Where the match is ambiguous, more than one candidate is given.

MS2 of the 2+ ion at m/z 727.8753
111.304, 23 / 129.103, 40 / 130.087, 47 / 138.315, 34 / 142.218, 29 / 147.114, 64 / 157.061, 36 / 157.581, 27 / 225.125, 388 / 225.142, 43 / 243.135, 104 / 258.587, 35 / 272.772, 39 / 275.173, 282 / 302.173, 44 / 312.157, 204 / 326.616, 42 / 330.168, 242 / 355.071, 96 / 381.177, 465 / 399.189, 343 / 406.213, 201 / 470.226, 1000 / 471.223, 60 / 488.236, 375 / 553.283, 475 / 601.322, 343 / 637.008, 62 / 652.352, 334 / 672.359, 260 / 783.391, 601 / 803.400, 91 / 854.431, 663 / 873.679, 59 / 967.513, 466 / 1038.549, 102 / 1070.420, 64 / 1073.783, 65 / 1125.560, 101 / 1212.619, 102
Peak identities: 470.226 = b5-H2O, 854.431 = y8, 783.391 = y7, 553.283 = y5, 967.513 = y9, 225.125 = b2-H2O, 488.236 = b5, 399.189 = b4-H2O, 601.322 = b6, 652.352 = y6, 275.173 = y3, 672.359 = b7, 330.168 = b3, 312.157 = b3-H2O, 406.213 = y4, 243.135 = b2, 1038.549 = y10, 1212.619 = y12, 803.400 = b8, 147.114 = y1, 130.087 = y1-NH3, 302.173 = a3, 129.103 = y1-H2O
First choice: (ac)-SISSALAMVFMGAK
Confidence in the match: near certain, 99%
Alternatives: none
PTMs: acetylation on the N-terminus; Monoisotopic mass: 1453.7309 Da; Explained intensity: 84%; Cleavages seen: 11 of 13

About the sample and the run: Species sampled: Homo sapiens. For digestion, trypsin was used. Fragmentation mode: HCD.